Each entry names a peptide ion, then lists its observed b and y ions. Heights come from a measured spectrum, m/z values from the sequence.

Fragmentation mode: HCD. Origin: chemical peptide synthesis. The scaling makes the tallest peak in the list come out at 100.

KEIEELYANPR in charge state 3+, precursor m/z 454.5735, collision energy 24
	175.119 3 "y1"
	229.130 3 "y4(2+)"
	258.145 1 "b2"
	272.172 20 "y2"
	310.661 17 "y5(2+)"
	315.161 2 "b5(2+)"
	367.203 2 "y6(2+)"
	371.229 5 "b3"
	371.703 1 "b6(2+)"
	386.215 34 "y3"
	453.234 1 "b7(2+)"
	457.252 100 "y4"
	500.271 8 "b4"
	620.315 85 "y5"
	629.314 61 "b5"
	733.399 5 "y6"
	742.398 67 "b6"
	905.461 11 "b7"
	976.499 2 "b8"

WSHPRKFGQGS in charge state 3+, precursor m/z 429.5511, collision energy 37
	106.050 74 "y1"
	163.071 29 "y2"
	332.669 6 "b5(2+)"
	348.151 5 "y4"
	396.717 2 "b6(2+)"
	411.178 2 "b3"
	438.738 18 "y8(2+)"
	470.251 5 "b7(2+)"
	498.762 35 "b8(2+)"
	507.267 18 "y9(2+)"
	508.230 2 "b4"
	550.783 25 "y10(2+)"
	623.315 5 "y6"
	664.331 6 "b5"
	779.416 4 "y7"
	876.469 100 "y8"
	996.516 3 "b8"

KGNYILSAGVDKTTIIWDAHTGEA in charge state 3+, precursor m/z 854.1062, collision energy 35
	186.124 24 "b2"
	300.167 63 "b3"
	377.167 24 "y4"
	463.230 41 "b4"
	514.226 100 "y5"
	576.314 83 "b5"
	585.263 61 "y6"
	689.398 77 "b6"
	847.467 38 "b8"
	886.369 67 "y8"
	904.489 39 "b9"
	988.528 30 "b18(2+)"
	999.453 70 "y9"
	1003.557 52 "b10"
	1118.584 60 "b11"

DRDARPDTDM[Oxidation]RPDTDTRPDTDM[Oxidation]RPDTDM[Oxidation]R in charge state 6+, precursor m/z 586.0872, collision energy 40
	175.119 14 "y1"
	272.135 15 "b2"
	307.654 20 "b5(2+)"
	322.154 44 "y2"
	356.180 10 "b6(2+)"
	375.658 2 "y6(2+)"
	387.162 68 "b3"
	413.694 46 "b7(2+)"
	437.181 2 "y3"
	453.709 2 "y7(2+)"
	458.199 7 "b4"
	464.218 34 "b8(2+)"
	481.553 1 "b12(3+)"
	519.895 6 "b13(3+)"
	521.731 100 "b9(2+)"
	527.226 8 "y8(2+)"
	553.578 3 "b14(3+)"
	580.254 6 "y14(3+)"
	591.920 11 "b15(3+)"
	614.300 3 "b5"
	635.264 2 "y10(2+)"
	652.279 3 "y16(3+)"
	673.299 2 "b11(2+)"
	750.309 3 "y6"

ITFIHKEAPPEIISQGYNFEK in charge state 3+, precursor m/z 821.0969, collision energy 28
	147.113 9 "y1"
	215.139 16 "b2"
	276.155 6 "y2"
	362.207 10 "b3"
	423.224 10 "y3"
	443.209 3 "y7(2+)"
	475.292 5 "b4"
	486.725 5 "y8(2+)"
	519.293 16 "b9(2+)"
	537.267 11 "y4"
	543.267 4 "y9(2+)"
	567.819 6 "b10(2+)"
	612.350 10 "b5"
	632.340 53 "b11(2+)"
	688.882 65 "b12(2+)"
	700.330 9 "y5"
	712.856 4 "y12(2+)"
	740.445 4 "b6"
	745.424 18 "b13(2+)"
	757.352 47 "y6"
	761.383 32 "y13(2+)"
	788.940 5 "b14(2+)"
	852.970 3 "b15(2+)"
	881.480 3 "b16(2+)"
	885.410 19 "y7"
	925.470 6 "y16(2+)"
	940.525 34 "b8"
	972.442 100 "y8"
	994.000 6 "y17(2+)"
	1037.578 3 "b9"
	1050.542 3 "y18(2+)"
	1085.526 43 "y9"
	1198.610 10 "y10"
	1263.673 10 "b11"
	1327.653 4 "y11"
	1376.757 10 "b12"
	1424.706 9 "y12"
	1521.758 4 "y13"

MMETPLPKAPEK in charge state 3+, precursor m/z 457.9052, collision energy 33
	147.113 23 "y1"
	187.108 2 "y3(2+)"
	263.088 11 "b2"
	276.155 4 "y2"
	335.200 20 "y6(2+)"
	373.208 44 "y3"
	391.742 5 "y7(2+)"
	392.131 3 "b3"
	440.269 37 "y8(2+)"
	444.245 23 "y4"
	490.792 21 "y9(2+)"
	493.179 6 "b4"
	555.314 5 "y10(2+)"
	572.340 7 "y5"
	590.231 2 "b5"
	620.834 6 "y11(2+)"
	669.393 100 "y6"
	782.477 8 "y7"
	879.530 35 "y8"
	980.578 6 "y9"
	1109.620 1 "y10"

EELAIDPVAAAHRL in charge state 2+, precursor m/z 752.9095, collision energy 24
	132.102 3 "y1"
	259.092 22 "b2"
	288.203 5 "y2"
	372.177 26 "b3"
	417.751 6 "y8(2+)"
	425.262 7 "y3"
	443.214 46 "b4"
	475.264 7 "y9(2+)"
	496.299 10 "y4"
	531.806 7 "y10(2+)"
	556.298 18 "b5"
	567.325 18 "y11(2+)"
	567.336 18 "y5"
	623.867 26 "y12(2+)"
	638.373 16 "y6"
	671.325 23 "b6"
	687.362 11 "b13(2+)"
	688.388 2 "y13(2+)"
	737.442 4 "y7"
	834.494 100 "y8"
	867.446 3 "b8"
	949.521 79 "y9"
	1009.520 4 "b10"
	1062.605 39 "y10"
	1080.557 2 "b11"
	1133.643 19 "y11"
	1246.727 5 "y12"

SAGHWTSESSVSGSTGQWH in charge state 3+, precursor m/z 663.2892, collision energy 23
	156.077 69 "y1"
	342.156 11 "y2"
	353.157 4 "b4"
	358.162 6 "y6(2+)"
	428.683 6 "b8(2+)"
	430.188 17 "y8(2+)"
	472.199 7 "b9(2+)"
	515.715 14 "b10(2+)"
	523.239 4 "y10(2+)"
	527.236 23 "y4"
	565.249 9 "b11(2+)"
	608.765 26 "b12(2+)"
	628.284 25 "y5"
	637.276 6 "b13(2+)"
	640.284 6 "b6"
	680.792 11 "b14(2+)"
	715.316 25 "y6"
	772.337 58 "y7"
	856.358 11 "b8"
	859.369 100 "y8"
	943.390 9 "b9"
	1030.422 27 "b10"
	1129.491 12 "b11"

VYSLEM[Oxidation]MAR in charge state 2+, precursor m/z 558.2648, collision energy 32
	175.119 92 "y1"
	246.156 4 "y2"
	263.139 40 "b2"
	350.171 13 "b3"
	383.683 3 "y6(2+)"
	524.232 33 "y4"
	653.275 41 "y5"
	766.359 20 "y6"
	853.391 100 "y7"
	1016.454 13 "y8"

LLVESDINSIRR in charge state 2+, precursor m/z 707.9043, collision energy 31
	175.119 51 "y1"
	227.175 89 "b2"
	326.244 15 "b3"
	379.735 100 "y6(2+)"
	437.249 9 "y7(2+)"
	455.286 5 "b4"
	480.765 52 "y8(2+)"
	531.336 4 "y4"
	545.286 4 "y9(2+)"
	594.820 41 "y10(2+)"
	645.379 4 "y5"
	651.362 26 "y11(2+)"
	657.345 18 "b6"
	758.463 38 "y6"
	873.490 8 "y7"
	960.522 16 "y8"
	1089.565 15 "y9"
	1188.633 10 "y10"
	1240.690 22 "b11"

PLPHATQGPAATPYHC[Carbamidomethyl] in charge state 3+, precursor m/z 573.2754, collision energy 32
	179.048 14 "y1"
	211.144 26 "b2"
	223.132 3 "b4(2+)"
	258.650 3 "b5(2+)"
	288.615 16 "y4(2+)"
	309.174 4 "b6(2+)"
	316.107 70 "y2"
	339.139 4 "y5(2+)"
	373.203 12 "b7(2+)"
	401.714 21 "b8(2+)"
	445.256 10 "b4"
	450.240 17 "b9(2+)"
	458.703 22 "y8(2+)"
	479.171 15 "y3"
	485.759 19 "b10(2+)"
	516.293 10 "b5"
	521.277 6 "b11(2+)"
	576.224 100 "y4"
	617.341 10 "b6"
	677.271 41 "y5"
	705.815 5 "y13(2+)"
	745.399 7 "b7"
	748.308 30 "y6"
	754.341 11 "y14(2+)"
	802.421 54 "b8"
	819.345 33 "y7"
	916.398 19 "y8"
	970.510 7 "b10"
	973.420 15 "y9"
	1041.548 4 "b11"
	1202.526 2 "y11"
	1273.563 3 "y12"

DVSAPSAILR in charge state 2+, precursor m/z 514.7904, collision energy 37
	175.119 21 "y1"
	215.103 28 "b2"
	288.203 4 "y2"
	302.135 10 "b3"
	328.708 21 "y6(2+)"
	364.227 1 "y7(2+)"
	373.172 1 "b4"
	401.287 3 "y3"
	472.324 9 "y4"
	559.356 22 "y5"
	656.409 100 "y6"
	727.446 15 "y7"
	814.478 71 "y8"

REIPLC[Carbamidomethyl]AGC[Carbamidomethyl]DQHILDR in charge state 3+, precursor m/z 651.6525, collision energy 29
	175.119 97 "y1"
	248.648 19 "b4(2+)"
	286.151 3 "b2"
	290.146 27 "y2"
	327.190 39 "y5(2+)"
	385.205 17 "b6(2+)"
	391.219 18 "y6(2+)"
	399.235 100 "b3"
	403.230 82 "y3"
	420.723 13 "b7(2+)"
	449.234 11 "b8(2+)"
	516.314 75 "y4"
	528.748 15 "y8(2+)"
	529.250 8 "b9(2+)"
	557.259 35 "y9(2+)"
	592.777 20 "y10(2+)"
	609.372 93 "b5"
	653.373 68 "y5"
	672.793 21 "y11(2+)"
	719.322 76 "b12(2+)"
	769.403 46 "b6"
	775.864 32 "b13(2+)"
	777.861 22 "y13(2+)"
	781.432 29 "y6"
	840.440 27 "b7"
	889.919 46 "b15(2+)"
	896.458 36 "y7"
	897.461 41 "b8"
	898.925 8 "y15(2+)"
	1056.489 18 "y8"
	1057.492 16 "b9"
	1113.511 51 "y9"
	1172.519 44 "b10"
	1184.548 34 "y10"
	1300.577 28 "b11"
	1344.578 10 "y11"

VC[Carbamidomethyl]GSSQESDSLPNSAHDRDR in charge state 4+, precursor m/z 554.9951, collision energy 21
	175.119 1 "y1"
	260.106 4 "b2"
	317.128 1 "b3"
	356.504 10 "y9(3+)"
	394.199 1 "y10(3+)"
	404.160 4 "b4"
	423.209 2 "y11(3+)"
	461.552 2 "y12(3+)"
	485.726 1 "y8(2+)"
	490.562 6 "y13(3+)"
	491.192 2 "b5"
	533.577 3 "y14(3+)"
	534.253 100 "y9(2+)"
	590.794 8 "y10(2+)"
	605.273 1 "y16(3+)"
	619.250 10 "b6"
	634.311 24 "y11(2+)"
	653.291 6 "y18(3+)"
	691.824 27 "y12(2+)"
	706.635 2 "y19(3+)"
	735.340 36 "y13(2+)"
	748.293 7 "b7"
	799.861 11 "y14(2+)"
	835.325 1 "b8"
	950.352 1 "b9"
	1037.384 4 "b10"